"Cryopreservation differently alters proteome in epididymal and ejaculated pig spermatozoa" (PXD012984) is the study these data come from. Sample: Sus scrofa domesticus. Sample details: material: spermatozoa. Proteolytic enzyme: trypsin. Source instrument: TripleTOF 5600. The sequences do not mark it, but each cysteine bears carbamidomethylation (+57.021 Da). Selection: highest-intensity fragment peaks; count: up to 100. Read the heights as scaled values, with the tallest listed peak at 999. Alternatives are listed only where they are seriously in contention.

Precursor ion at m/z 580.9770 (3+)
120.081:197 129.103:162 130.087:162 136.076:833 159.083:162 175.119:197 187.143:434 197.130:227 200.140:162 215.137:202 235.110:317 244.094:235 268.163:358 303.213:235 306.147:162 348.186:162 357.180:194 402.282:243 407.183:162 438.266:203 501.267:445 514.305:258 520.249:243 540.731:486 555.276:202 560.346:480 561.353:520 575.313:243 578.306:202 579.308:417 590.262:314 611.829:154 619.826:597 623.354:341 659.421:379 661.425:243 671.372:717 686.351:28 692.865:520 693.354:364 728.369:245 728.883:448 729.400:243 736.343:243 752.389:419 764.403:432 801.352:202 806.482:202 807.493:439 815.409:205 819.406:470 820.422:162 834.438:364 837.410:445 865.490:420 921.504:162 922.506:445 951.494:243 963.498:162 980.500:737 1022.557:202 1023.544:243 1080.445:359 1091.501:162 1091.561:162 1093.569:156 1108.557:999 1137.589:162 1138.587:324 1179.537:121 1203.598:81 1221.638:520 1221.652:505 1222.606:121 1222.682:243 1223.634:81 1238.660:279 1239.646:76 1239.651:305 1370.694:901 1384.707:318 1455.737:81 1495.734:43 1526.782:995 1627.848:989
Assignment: ITAAYLQDIENAYKK
Confidence: secure, 99%
Modifications: none
Monoisotopic mass: 1739.9094 Da
Precursor error: -0.1 ppm
Backbone bonds with an ion: 11 of 14
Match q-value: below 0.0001
Stretches of unproven order: N11-A12, Y13-K15
Identified fragments: 1108.56 = y9; 1526.78 = y13; 1627.85 = y14; 136.08 = immonium Y; 980.50 = y8; 692.87 = y11++; 1221.65 = y10; 187.14 = a2; 865.49 = y7; 752.39 = y6; 268.16 = b3-H2O; 623.35 = y5; 1384.71 = y11; 728.37 = y12++; 197.13 = b2-H2O; 438.27 = y3; 215.14 = b2; 129.10 = y1-H2O; 130.09 = y1-NH3; 306.15 = int. AAY; 1455.74 = y12